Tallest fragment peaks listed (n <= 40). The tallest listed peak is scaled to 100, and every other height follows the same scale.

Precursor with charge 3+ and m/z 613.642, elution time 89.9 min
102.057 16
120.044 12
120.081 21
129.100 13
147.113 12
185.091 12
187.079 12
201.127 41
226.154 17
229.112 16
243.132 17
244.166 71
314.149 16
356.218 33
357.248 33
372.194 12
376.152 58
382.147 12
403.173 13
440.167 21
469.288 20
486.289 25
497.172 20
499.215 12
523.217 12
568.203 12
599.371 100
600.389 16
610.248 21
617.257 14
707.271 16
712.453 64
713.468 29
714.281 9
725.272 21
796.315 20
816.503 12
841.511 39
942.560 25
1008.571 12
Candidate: DLM(+15.99)FSDATTELIELPK - high
Mods: oxidation on M3 | Formula: C81H131N17O29S | Theoretical neutral mass: 1837.9019 Da | Explained intensity: 67% | Bond coverage: 13 of 15 | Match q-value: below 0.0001 | Order not shown by the fragments: D1-M3
Ion assignments: y1+ at 147.113, y2+ at 244.166, y3+ at 357.248, y4+ at 486.289, y5+ at 599.371, y6+ at 712.453, y7+ at 841.511, y8+ at 942.560, b3+ at 376.152, b4+ at 523.217, b5+ at 610.248, b6+ at 725.272, b7+ at 796.315, y2-H2O+ at 226.154, b6-H2O+ at 707.271, a2+ at 201.127, EL internal at 243.132, ELI internal at 356.218, immonium F at 120.081

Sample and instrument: The sample was sourced from Cyprinus carpio. Mucus solubilized in urea/thiourea/CHAPS lysis buffer, sonicated; 1D SDS-PAGE, silver staining, in-gel trypsin digestion; nano-LC on a 25 cm PepMap C18 column, TripleTOF 5600+ with IDA library runs and SWATH quantification. Recorded for this sample: material: skin mucus; treatment: Ichthyophthirius multifiliis exposure by cohabitation; time: 1 day post-exposure; group: exposed 1 day. The peptides come from proteins digested with trypsin. MS/MS acquired on TripleTOF 5600.